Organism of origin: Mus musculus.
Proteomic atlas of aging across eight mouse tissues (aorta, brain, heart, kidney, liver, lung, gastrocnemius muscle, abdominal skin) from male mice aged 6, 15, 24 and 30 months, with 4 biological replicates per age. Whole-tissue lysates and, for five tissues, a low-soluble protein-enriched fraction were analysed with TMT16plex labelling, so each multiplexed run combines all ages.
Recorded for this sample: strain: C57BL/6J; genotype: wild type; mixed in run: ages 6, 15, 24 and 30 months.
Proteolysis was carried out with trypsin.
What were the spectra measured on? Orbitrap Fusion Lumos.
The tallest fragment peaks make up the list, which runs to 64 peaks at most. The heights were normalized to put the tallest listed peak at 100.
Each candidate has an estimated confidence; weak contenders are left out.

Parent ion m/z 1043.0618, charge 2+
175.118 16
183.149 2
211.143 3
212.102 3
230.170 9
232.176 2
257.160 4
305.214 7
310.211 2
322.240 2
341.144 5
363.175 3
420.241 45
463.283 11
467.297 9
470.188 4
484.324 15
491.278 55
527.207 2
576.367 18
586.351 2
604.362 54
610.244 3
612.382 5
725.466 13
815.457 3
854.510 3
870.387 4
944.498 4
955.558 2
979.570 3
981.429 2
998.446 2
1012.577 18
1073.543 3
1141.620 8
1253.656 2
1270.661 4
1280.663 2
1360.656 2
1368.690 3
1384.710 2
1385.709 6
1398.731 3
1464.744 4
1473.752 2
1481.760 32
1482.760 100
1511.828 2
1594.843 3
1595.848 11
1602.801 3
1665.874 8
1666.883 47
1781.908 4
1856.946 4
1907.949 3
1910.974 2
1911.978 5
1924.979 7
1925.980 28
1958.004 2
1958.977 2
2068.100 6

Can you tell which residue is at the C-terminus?
Arginine, i.e. R.

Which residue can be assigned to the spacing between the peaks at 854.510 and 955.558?
For a gap of 101.048, the match is threonine (T), with residue mass 101.048.

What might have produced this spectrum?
{"[TMTpro]-DALPNEEGTELQPIVR": 0.99}

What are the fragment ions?
175.118  y1
484.324  y4
612.382  y5
725.466  y6
854.510  y7
955.558  y8
1012.577  y9
1141.620  y10
1270.661  y11
1384.710  y12
1481.760  y13
1594.843  y14
1665.874  y15
420.241  b1
491.278  b2
604.362  b3
815.457  b5
944.498  b6
1073.543  b7
1360.656  b10
257.160  y2-NH3
467.297  y4-NH3
1464.744  y13-NH3
586.351  b3-H2O
463.283  a2
576.367  a3
183.149  int. LP-CO
211.143  int. LP
212.102  int. PN
310.211  int. PIV
341.144  int. PNE
470.188  int. PNEE
527.207  int. PNEEG
305.214  whole tag

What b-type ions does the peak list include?
b1, b2, b3, b5, b6, b7 and b10.

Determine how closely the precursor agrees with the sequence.
The calculated m/z equals 1043.0610; accordingly, the error equals +0.8 ppm.

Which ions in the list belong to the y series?
y1, y4, y5, y6, y7, y8, y9, y10, y11, y12, y13, y14 and y15.

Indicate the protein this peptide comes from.
Choline transporter-like protein 3 (Slc44a3, Q921V7), residues 641 to 656.